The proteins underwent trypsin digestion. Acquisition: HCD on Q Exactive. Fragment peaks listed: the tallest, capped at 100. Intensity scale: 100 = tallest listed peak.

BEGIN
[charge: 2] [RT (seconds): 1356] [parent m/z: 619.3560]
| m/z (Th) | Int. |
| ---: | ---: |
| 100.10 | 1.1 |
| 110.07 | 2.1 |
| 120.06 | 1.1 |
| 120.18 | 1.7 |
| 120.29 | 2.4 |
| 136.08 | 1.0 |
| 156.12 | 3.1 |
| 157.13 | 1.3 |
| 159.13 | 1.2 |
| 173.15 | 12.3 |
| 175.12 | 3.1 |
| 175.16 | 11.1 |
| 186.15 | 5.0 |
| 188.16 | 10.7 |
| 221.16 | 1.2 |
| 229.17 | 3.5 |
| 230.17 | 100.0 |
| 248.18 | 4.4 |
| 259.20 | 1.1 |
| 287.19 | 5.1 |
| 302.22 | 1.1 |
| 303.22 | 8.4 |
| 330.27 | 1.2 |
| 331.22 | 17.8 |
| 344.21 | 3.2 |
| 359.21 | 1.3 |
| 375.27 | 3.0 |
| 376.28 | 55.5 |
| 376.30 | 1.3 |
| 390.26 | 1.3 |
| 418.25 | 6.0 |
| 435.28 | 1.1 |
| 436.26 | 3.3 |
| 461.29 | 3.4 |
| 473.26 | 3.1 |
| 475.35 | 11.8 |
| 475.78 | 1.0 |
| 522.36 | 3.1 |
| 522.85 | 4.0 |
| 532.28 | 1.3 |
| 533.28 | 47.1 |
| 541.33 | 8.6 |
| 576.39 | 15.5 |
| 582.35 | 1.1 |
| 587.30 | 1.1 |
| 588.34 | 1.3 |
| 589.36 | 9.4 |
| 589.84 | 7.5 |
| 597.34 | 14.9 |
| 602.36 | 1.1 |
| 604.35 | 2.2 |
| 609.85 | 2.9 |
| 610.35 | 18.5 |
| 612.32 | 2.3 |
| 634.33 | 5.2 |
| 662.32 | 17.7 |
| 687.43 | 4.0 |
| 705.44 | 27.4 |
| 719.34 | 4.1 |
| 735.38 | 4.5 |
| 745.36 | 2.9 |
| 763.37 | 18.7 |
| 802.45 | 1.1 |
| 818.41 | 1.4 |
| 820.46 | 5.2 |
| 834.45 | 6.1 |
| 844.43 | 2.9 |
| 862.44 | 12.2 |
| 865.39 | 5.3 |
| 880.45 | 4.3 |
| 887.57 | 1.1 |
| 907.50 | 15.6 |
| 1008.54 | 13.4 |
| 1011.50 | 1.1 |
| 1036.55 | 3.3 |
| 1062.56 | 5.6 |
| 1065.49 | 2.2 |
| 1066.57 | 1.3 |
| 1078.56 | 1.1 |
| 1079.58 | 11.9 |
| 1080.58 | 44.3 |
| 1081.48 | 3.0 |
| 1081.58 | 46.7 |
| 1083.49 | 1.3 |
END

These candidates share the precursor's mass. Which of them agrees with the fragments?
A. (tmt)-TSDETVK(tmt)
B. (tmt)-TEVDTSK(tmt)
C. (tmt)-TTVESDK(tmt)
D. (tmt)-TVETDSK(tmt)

Answer: A ((tmt)-TSDETVK(tmt)).

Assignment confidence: high, 99%
Fragment annotation:
376.28: y1
475.35: y2
576.39: y3
705.44: y4
820.46: y5
907.50: y6
331.22: b1
418.25: b2
533.28: b3
662.32: b4
763.37: b5
862.44: b6
687.43: y4-H2O
344.21: y4-H2O 2+
802.45: y5-H2O
745.36: b5-H2O
844.43: b6-H2O
303.22: a1
390.26: a2
634.33: a4
834.45: a6
610.35: p-H2O 2+
230.17: whole tag